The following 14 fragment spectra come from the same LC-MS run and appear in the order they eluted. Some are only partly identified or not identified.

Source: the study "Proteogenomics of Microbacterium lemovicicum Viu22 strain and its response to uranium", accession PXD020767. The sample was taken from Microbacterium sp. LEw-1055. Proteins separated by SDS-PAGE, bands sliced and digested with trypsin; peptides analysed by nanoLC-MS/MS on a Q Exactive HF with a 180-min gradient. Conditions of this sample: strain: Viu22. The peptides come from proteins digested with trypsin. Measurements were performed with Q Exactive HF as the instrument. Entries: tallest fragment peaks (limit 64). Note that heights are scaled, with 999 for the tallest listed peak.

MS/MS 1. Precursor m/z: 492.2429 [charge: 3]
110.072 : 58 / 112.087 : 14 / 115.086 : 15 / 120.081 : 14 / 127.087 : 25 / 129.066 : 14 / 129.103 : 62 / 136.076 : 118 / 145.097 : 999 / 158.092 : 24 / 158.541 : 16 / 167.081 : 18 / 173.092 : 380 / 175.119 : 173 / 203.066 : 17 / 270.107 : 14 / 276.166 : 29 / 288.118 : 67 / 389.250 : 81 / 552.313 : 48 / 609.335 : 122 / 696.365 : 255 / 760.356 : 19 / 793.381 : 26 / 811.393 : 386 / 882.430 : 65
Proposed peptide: no peptide assigned
Some peaks fit a peptide that may have been co-isolated: TADSGYLTR, 2+, precursor 492.24. Ions: 173.092 [b2]; 175.119 [y1]; 276.166 [y2]; 288.118 [b3]; 389.250 [y3]; 552.313 [y4]; 609.335 [y5]; 696.365 [y6]; 811.393 [y7]; 882.430 [y8]

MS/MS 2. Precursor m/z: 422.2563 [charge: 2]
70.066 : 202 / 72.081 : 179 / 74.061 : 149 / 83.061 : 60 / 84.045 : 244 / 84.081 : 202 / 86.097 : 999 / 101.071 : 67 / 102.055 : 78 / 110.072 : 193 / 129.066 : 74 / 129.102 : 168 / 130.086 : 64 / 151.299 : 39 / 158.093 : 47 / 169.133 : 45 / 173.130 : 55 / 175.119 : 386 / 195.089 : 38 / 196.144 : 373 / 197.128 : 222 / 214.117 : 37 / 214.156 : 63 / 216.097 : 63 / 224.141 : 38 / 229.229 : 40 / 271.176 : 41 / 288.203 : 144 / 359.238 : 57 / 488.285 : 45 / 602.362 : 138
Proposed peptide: QITNVLR
Certainty: about even
Next best: none found
Annotated peaks: 86.097 [imm. L/I]; 175.119 [y1]; 84.045 [imm. Q-17]; 72.081 [imm. V]; 74.061 [imm. T]; 288.203 [y2]; 602.362 [y5]; 101.071 [a1]; 216.097 [internal TN]; 214.156 [a2]; 158.093 [y1-17]; 271.176 [y2-17]; 224.141 [b2-18]; 214.117 [internal NV]

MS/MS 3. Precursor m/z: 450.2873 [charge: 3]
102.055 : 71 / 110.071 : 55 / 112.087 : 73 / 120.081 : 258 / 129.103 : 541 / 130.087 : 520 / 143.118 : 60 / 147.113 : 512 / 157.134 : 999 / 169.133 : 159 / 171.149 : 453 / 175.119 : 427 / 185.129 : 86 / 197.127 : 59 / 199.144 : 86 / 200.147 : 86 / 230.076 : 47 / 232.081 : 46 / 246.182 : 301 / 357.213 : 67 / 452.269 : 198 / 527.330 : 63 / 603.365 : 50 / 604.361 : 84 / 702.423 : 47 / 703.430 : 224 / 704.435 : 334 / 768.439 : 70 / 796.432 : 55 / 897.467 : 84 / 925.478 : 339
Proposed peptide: unknown

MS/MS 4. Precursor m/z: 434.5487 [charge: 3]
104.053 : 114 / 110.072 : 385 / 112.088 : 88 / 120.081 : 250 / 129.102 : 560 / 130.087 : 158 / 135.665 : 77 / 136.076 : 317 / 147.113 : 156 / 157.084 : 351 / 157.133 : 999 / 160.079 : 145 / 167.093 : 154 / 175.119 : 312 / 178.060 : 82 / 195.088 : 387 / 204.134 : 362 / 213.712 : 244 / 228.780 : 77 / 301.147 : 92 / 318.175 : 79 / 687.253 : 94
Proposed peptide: unknown

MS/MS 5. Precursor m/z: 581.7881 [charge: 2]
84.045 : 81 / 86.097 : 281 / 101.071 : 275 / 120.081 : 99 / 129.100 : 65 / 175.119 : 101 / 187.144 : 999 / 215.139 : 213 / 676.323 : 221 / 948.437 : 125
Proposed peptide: TLSGQPSMWR
Certainty: highly likely
Next best: none found
Formula: C50H79N15O15S
Calculated mass: 1161.5601 Da
Residues whose order the peaks leave open: T1-L2, S3-Q5, P6-W9
Annotated peaks: 187.144 [a2]; 86.097 [imm. L/I]; 101.071 [imm. Q]; 676.323 [y5]; 215.139 [b2]; 948.437 [y8]; 175.119 [y1]; 84.045 [imm. Q-17]

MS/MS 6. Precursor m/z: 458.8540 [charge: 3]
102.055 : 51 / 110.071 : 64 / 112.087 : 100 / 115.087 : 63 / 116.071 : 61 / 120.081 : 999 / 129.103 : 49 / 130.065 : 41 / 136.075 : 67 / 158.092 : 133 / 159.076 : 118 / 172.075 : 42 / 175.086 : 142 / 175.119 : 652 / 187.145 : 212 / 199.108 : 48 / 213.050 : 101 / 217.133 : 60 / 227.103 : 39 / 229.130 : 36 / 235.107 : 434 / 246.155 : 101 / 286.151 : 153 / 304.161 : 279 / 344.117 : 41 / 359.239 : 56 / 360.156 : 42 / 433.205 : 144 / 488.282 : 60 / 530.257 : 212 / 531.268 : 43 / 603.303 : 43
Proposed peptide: no confident match

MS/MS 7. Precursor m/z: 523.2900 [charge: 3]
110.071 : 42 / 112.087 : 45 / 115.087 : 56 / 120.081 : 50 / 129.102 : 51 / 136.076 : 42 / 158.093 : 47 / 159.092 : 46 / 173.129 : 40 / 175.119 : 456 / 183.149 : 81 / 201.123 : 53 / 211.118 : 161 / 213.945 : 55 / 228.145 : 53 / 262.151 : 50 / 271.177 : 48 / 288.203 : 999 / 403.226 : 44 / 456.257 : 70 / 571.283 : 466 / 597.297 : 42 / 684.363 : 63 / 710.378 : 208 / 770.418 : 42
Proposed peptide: [Gln->pyro-Glu]-QTIEAALGGSRAAALR
Certainty: less likely
Next best: none found
Annotated peaks: 288.203 [y2]; 175.119 [y1]; 710.378 [b7]; 228.145 [internal RA]; 271.177 [y2-17]; 158.093 [y1-17]; 112.087 [imm. R-17]; 597.297 [b6]

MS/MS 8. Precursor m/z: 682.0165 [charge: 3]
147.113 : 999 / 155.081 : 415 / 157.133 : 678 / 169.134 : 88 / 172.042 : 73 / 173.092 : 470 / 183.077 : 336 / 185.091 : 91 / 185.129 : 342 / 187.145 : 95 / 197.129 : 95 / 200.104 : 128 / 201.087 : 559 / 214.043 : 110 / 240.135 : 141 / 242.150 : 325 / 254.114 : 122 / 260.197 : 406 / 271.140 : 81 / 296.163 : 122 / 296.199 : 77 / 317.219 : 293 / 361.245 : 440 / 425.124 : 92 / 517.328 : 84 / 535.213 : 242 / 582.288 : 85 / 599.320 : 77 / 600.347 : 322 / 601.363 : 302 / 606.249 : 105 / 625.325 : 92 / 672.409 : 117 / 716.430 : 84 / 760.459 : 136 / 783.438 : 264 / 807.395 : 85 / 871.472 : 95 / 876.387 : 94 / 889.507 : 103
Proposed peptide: unassigned

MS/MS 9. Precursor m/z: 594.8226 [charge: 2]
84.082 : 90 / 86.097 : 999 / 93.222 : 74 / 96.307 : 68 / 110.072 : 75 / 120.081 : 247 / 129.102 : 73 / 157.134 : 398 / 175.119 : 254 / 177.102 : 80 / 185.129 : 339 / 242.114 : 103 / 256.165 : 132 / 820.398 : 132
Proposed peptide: ALALSTWSPSR
Certainty: highly likely
Next best: none found
Formula: C53H85N15O16
Calculated mass: 1187.6299 Da
Residues whose order the peaks leave open: A1-L2, S5-S10
Annotated peaks: 86.097 [imm. L/I]; 157.134 [a2]; 185.129 [b2]; 175.119 [y1]; 256.165 [b3]; 820.398 [y7]

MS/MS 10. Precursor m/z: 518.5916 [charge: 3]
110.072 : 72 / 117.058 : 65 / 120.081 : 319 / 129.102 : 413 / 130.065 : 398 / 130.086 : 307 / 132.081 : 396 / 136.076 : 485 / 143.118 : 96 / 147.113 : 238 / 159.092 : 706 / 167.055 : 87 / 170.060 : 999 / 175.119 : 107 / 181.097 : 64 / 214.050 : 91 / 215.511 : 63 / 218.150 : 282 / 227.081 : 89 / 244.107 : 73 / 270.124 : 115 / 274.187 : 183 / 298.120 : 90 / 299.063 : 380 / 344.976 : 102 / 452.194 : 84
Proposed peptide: no reliable match

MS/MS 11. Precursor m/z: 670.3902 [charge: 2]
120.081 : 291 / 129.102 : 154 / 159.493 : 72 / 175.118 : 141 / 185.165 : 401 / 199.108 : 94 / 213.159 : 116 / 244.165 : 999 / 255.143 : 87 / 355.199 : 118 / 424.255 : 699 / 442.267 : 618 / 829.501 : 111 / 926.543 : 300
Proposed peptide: IVSNPPFVITPR
Certainty: highly likely
Next best: none found
Formula: C63H102N16O16
Calculated mass: 1338.7660 Da
Residues whose order the peaks leave open: I1-V2, S3-N4, P6-P11
Annotated peaks: 185.165 [a2]; 926.543 [y8]; 120.081 [imm. F]; 175.118 [y1]; 213.159 [b2]; 829.501 [y7]; 255.143 [y2-17]

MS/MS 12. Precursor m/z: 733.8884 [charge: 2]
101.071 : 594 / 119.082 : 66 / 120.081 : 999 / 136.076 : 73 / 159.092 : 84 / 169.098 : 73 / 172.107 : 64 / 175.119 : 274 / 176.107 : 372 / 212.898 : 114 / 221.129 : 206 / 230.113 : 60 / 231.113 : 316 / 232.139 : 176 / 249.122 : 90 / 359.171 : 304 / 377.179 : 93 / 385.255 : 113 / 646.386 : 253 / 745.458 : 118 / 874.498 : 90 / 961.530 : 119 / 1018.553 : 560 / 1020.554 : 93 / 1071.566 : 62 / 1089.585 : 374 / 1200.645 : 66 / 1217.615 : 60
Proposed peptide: not identified
Some peaks fit a peptide that may have been co-isolated: FTQAGSEVSTLLGR, 2+, precursor 733.39. Ions: 175.119 [y1]; 232.139 [y2]; 249.122 [b2]; 377.179 [b3]; 646.386 [y6]; 745.458 [y7]; 874.498 [y8]; 961.530 [y9]; 1018.553 [y10]; 1089.585 [y11]

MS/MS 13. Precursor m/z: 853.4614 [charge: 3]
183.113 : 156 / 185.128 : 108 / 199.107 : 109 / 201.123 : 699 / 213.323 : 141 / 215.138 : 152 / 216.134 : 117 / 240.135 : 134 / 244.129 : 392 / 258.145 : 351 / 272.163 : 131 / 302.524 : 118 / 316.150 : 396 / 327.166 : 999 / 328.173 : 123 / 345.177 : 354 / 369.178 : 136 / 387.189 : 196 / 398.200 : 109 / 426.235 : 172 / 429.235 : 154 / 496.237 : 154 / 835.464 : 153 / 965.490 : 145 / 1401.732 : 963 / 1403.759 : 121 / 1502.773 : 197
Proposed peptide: SGVTVALSDILTPPNKGEIVAGYEK
Certainty: more likely than not
Next best: SGVTVALSDILTPPNKAEIVGGYEK - less likely
Annotated peaks for the leading candidate: 327.166 [b4-18]; 1401.732 [y13]; 201.123 [internal VT]; 316.150 [internal LSD]; 244.129 [b3]; 345.177 [b4]; 258.145 [y2-18]; 1502.773 [y14]; 387.189 [internal ALSD]; 426.235 [b5-18]; 183.113 [internal VT-18]; 429.235 [internal LSDI]; 496.237 [y4]; 215.138 [internal LT]; 965.490 [y9]; 216.134 [a3]; 199.107 [internal TP]; 185.128 [internal AL]

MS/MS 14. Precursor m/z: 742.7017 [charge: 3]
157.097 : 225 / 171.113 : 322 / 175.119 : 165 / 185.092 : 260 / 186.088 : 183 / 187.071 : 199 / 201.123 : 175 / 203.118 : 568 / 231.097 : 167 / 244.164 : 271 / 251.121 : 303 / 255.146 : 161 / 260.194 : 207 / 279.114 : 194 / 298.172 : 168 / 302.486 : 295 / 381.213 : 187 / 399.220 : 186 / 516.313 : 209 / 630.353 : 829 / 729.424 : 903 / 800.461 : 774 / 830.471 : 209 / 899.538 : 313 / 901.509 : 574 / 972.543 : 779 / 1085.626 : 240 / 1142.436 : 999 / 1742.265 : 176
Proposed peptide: no reliable match